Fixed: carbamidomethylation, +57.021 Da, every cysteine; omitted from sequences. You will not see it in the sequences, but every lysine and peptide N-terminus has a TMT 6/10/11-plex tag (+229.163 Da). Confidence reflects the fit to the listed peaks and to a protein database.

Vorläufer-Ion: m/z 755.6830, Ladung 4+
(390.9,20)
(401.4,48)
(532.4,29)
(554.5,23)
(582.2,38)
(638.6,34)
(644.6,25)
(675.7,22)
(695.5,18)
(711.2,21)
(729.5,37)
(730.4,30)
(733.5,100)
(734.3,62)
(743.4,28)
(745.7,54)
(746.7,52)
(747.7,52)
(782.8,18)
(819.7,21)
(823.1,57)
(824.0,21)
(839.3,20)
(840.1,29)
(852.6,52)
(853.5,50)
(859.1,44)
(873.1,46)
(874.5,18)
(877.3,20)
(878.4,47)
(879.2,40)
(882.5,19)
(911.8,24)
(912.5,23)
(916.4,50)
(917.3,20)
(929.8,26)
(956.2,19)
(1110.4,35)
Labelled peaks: no ion series assigned
Top hit: not identified
Neutral mass: 3018.703 Da

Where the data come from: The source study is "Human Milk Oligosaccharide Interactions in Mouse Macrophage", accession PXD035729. Biological source: Mus musculus. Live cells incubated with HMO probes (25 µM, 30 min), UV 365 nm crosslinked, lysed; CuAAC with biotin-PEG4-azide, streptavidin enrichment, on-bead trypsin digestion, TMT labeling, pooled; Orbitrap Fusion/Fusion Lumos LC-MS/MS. Sample details: strain: RAW 264.7; material: macrophage cells; extract: streptavidin enrichment of probe-crosslinked proteins. The proteins underwent trypsin digestion. The peptide ions were fragmented by CID. Expect fragment mass errors of up to 0.5 m/z.